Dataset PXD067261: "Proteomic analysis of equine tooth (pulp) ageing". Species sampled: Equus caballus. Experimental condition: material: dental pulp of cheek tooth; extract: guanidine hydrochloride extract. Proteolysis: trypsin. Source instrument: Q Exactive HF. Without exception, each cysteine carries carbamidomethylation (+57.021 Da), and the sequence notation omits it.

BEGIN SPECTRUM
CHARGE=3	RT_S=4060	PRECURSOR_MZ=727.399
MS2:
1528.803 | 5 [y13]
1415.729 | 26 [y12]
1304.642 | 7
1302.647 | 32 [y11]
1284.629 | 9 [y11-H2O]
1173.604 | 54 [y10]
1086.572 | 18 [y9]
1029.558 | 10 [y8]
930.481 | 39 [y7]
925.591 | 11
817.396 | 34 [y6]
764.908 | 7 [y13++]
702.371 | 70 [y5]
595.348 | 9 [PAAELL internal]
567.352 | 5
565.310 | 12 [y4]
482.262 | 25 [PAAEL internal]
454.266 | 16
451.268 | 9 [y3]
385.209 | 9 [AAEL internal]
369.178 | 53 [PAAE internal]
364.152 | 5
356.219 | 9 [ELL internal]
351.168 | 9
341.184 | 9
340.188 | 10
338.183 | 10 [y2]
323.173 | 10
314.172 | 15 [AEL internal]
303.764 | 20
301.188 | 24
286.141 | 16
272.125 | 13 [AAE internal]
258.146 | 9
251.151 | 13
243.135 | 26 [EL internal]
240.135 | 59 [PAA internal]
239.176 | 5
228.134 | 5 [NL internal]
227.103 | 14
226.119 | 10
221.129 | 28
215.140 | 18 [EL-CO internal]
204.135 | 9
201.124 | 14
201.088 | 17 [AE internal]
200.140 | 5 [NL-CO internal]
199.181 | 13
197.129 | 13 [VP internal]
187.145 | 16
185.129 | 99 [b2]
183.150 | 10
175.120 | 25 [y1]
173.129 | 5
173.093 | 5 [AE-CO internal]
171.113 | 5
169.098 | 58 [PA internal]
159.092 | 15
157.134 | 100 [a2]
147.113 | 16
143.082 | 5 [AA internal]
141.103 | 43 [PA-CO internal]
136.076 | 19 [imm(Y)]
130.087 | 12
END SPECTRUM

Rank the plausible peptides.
{"ALVPAAELLESGVIDHNLYR": "99%"}

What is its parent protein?
Plectin (PLEC, A0A9L0RSR0), residues 3209 to 3228.

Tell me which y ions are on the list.
y1, y2, y3, y4, y5, y6, y7, y8, y9, y10, y11, y12 and y13.

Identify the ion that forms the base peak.
Ion a2 is the peak at m/z 157.134: the first 2 residues (AL), charge 1+, minus CO.

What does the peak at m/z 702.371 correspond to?
The ion observed at m/z 702.371 is y5. It represents the last 5 residues (HNLYR), charge 1+.